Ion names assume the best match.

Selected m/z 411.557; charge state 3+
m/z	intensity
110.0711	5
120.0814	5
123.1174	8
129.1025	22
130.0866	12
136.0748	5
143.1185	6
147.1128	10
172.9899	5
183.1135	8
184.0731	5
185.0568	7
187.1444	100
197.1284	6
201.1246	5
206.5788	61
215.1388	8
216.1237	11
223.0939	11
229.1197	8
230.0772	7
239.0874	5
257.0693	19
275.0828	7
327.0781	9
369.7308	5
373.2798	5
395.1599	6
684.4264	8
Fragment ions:
147.11: y_1
373.28: y_3
187.14: y_3++
129.10: y_1-H2O
130.09: y_1-NH3
Proposed peptide: GM[Oxidation]QELGEVILK, 0.60
Precursor neutral mass: 1231.649 Da

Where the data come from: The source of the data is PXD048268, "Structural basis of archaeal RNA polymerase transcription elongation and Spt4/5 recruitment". The analysed material came from Pyrococcus furiosus. Structure-function study of archaeal RNA polymerase and Spt4/5 in Pyrococcus furiosus. Affinity purification-mass spectrometry compared His-tagged RNA polymerase (rpoD-tagged strain) pulldowns with a His-tag-only control strain to identify interacting proteins, four replicates each. His-tag pulldown on MagneHis beads from lysed cells, acetone precipitation, SDS-PAGE with 23 gel slices, in-gel trypsin digestion, C18 nanoLC, Q Exactive HF DDA Top30; Mascot-merged results per lane. Sample conditions: strain: HisOnly; material: His-tag affinity eluate from cell lysate; genotype: plasmid expressing 6xHis-tag only; treatment: pulldown bait: His-tag only (control); time: 12 hours growth; medium: half-strength SME with yeast extract, peptone, pyruvate; setting: 95 °C, anaerobic. The enzyme used for digestion was trypsin. For these measurements the instrument was Q Exactive HF.